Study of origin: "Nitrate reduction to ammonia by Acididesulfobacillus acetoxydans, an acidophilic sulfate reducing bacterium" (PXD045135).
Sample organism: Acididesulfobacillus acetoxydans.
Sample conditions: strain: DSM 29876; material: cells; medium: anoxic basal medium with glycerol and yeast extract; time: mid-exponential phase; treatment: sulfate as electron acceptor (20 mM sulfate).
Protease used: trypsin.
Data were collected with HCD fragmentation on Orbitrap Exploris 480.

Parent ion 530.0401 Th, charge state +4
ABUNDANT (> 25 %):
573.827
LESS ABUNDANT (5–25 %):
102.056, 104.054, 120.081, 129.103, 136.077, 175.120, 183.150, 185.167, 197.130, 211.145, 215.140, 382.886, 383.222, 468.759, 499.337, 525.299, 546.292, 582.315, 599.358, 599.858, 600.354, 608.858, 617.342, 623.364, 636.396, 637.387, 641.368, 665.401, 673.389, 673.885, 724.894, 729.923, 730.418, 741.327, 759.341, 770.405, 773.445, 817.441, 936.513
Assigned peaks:
175.12	y1 +R
636.40	y5
773.45	y6 +H
936.51	y7 +Y
468.76	y7^2
525.30	y8^2 +I
573.83	y9^2 +P
382.89	y9^3
623.36	y10^2 +V
582.32	y15^3
759.34	b7
741.33	b7-18
183.15	internal PI-28
197.13	internal VP
211.15	internal PI
102.06	imm E
104.05	imm M
120.08	imm F
136.08	imm Y
383.22	y9^3 isotope
Top hit: QIMEDAAIVPIYHSKVFR, probability 0.90
Formula: C97H153N25O26S
Calculated mass: 2116.1139 Da
Mass error: +8.2 ppm
Share of listed intensity explained: 66%
Bonds covered: 9 of 17
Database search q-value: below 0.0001
Precursor neutral mass: 2116.131 Da
Order taken from the database: Q1-M3, E4-A7, S14-F17